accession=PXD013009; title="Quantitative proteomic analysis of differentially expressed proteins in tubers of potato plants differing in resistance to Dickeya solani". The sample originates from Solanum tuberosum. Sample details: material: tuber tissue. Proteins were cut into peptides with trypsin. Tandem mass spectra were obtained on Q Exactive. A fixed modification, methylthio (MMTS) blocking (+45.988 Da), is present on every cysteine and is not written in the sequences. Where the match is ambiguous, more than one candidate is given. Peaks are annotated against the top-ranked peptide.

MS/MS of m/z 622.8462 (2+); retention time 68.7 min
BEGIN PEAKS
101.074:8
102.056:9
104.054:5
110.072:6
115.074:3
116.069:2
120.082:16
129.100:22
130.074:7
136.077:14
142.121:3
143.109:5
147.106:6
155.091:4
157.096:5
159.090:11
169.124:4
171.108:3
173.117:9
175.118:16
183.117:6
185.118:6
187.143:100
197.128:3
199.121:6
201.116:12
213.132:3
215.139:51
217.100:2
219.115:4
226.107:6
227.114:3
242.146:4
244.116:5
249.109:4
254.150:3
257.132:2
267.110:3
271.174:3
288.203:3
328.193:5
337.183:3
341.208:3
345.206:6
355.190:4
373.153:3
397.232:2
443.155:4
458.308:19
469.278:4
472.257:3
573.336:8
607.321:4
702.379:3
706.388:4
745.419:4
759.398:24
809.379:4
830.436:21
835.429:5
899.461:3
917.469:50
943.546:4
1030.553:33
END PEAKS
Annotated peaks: {"imm(E)": 102.056, "y1": 175.118, "a2": 187.143, "b2-18": 197.128, "b2": 215.139, "y2-17": 271.174, "y2": 288.203, "y4": 458.308, "y5": 573.336, "y6": 702.379, "y7": 759.398, "y8": 830.436, "y9-18": 899.461, "y9": 917.469, "y10": 1030.553}
Rank 1: TIISAGEDAVIR
Estimated confidence: high
Molecular formula: C53H93N15O19
Share of listed intensity explained: 57%
Cleavages seen: 9 of 11
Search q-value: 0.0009
Residues whose order the peaks leave open: T1-I2, A9-V10